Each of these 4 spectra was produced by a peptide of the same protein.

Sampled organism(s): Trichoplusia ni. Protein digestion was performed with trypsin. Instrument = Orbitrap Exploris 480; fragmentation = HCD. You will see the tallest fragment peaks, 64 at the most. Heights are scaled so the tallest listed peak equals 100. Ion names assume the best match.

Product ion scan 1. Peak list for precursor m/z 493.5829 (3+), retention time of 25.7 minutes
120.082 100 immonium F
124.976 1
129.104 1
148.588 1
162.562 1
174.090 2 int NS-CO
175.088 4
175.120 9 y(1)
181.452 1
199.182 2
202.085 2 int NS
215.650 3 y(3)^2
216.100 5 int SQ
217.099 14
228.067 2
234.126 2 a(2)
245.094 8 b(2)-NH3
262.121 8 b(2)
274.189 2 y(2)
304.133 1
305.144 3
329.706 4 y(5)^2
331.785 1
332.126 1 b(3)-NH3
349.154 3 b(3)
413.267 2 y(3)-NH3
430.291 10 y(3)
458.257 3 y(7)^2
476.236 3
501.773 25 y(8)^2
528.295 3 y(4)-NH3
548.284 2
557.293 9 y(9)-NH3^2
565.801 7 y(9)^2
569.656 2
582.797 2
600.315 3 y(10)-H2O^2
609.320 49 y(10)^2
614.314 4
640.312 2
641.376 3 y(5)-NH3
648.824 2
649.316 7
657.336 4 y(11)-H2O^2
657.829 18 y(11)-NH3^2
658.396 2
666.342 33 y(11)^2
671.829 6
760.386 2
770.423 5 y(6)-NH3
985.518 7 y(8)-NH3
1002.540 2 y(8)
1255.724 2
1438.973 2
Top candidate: FNSQSQELDRVR
Confidence: near certain, 99%

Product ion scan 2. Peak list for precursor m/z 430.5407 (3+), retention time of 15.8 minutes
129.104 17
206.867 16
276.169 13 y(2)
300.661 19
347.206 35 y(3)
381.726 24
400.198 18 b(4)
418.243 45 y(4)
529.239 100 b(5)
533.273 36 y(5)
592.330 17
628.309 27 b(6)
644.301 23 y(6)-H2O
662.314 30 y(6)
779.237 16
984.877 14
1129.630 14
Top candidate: ARDGEVEDAATR
Confidence: near certain, 99%

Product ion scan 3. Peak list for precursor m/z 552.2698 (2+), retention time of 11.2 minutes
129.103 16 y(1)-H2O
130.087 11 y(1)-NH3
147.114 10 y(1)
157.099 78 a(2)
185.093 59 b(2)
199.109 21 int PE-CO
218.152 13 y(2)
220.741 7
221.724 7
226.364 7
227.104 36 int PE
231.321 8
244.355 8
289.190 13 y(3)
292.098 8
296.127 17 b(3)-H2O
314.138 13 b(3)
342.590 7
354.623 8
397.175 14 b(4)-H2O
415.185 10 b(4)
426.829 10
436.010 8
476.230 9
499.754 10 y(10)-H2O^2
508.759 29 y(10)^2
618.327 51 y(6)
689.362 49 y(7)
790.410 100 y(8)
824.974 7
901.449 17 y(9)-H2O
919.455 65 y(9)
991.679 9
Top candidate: SPETASNQAAK
Confidence: near certain, 99%

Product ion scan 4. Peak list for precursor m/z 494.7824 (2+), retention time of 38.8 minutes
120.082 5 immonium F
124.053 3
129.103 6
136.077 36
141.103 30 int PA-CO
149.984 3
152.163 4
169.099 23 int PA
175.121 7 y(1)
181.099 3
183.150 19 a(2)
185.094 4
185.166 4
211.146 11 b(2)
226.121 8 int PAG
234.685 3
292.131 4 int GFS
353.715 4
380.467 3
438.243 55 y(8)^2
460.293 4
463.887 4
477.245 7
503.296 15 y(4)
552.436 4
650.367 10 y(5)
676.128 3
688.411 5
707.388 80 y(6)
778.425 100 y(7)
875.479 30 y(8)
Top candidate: LPAGFSQLR
Confidence: near certain, 99%

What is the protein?
Protein lap4 isoform X1 (LOC113496801, A0A7E5VUW9).